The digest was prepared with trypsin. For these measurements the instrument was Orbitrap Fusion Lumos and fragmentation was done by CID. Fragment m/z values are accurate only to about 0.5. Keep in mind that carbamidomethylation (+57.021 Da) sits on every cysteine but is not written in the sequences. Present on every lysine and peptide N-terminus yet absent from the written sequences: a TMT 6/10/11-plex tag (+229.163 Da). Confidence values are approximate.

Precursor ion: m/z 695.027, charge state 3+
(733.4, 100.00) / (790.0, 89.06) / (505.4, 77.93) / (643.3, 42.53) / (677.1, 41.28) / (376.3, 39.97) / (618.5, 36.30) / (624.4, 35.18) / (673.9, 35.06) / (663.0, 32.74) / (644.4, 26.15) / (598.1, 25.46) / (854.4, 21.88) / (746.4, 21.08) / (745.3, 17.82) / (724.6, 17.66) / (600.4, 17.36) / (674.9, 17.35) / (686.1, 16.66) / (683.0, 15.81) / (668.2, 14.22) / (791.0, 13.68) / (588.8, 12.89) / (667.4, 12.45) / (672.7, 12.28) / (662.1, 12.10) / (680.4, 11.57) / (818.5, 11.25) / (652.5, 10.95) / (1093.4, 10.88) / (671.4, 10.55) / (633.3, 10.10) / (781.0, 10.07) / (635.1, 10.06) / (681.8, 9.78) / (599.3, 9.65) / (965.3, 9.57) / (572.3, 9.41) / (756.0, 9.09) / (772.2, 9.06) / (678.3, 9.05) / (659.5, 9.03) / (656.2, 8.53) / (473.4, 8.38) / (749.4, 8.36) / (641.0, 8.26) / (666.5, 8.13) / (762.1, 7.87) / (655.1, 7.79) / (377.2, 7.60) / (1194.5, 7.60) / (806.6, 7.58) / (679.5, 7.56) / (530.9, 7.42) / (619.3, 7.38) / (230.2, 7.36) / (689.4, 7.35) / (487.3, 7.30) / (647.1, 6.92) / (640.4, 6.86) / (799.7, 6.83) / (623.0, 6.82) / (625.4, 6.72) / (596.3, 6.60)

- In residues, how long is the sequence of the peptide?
  Residues: 16.

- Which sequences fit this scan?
  FSDGNSQGATAEAIEK - confident

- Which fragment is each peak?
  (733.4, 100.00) [b13^2] / (790.0, 89.06) [b14^2] / (505.4, 77.93) [y2] / (643.3, 42.53) [?] / (677.1, 41.28) [?] / (376.3, 39.97) [y1] / (618.5, 36.30) [y3] / (624.4, 35.18) [?] / (673.9, 35.06) [?] / (663.0, 32.74) [?] / (644.4, 26.15) [?] / (598.1, 25.46) [b10^2] / (854.4, 21.88) [b15^2 or y15^2] / (746.4, 21.08) [?] / (745.3, 17.82) [?] / (724.6, 17.66) [y12^2 or b13-18^2] / (600.4, 17.36) [y3-18] / (674.9, 17.35) [?] / (686.1, 16.66) [?] / (683.0, 15.81) [?] / (668.2, 14.22) [?] / (791.0, 13.68) [?] / (588.8, 12.89) [b10-18^2] / (667.4, 12.45) [y11^2] / (672.7, 12.28) [?] / (662.1, 12.10) [?] / (680.4, 11.57) [?] / (818.5, 11.25) [y5] / (652.5, 10.95) [?] / (1093.4, 10.88) [b9] / (671.4, 10.55) [y4-18] / (633.3, 10.10) [b11^2] / (781.0, 10.07) [b14-18^2] / (635.1, 10.06) [?] / (681.8, 9.78) [?] / (599.3, 9.65) [?] / (965.3, 9.57) [b7] / (572.3, 9.41) [?] / (756.0, 9.09) [?] / (772.2, 9.06) [?] / (678.3, 9.05) [?] / (659.5, 9.03) [?] / (656.2, 8.53) [?] / (473.4, 8.38) [?] / (749.4, 8.36) [?] / (641.0, 8.26) [?] / (666.5, 8.13) [?] / (762.1, 7.87) [?] / (655.1, 7.79) [?] / (377.2, 7.60) [?] / (1194.5, 7.60) [b10] / (806.6, 7.58) [?] / (679.5, 7.56) [?] / (530.9, 7.42) [?] / (619.3, 7.38) [y3 iso1] / (230.2, 7.36) [?] / (689.4, 7.35) [?] / (487.3, 7.30) [y2-18] / (647.1, 6.92) [?] / (640.4, 6.86) [?] / (799.7, 6.83) [?] / (623.0, 6.82) [?] / (625.4, 6.72) [?] / (596.3, 6.60) [?]

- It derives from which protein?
  Collagen alpha-1(VI) chain (Col6a1, Q04857), residues 939 to 954.

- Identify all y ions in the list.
  y1, y2, y3, y5 and y11.

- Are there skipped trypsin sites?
  Count: 0.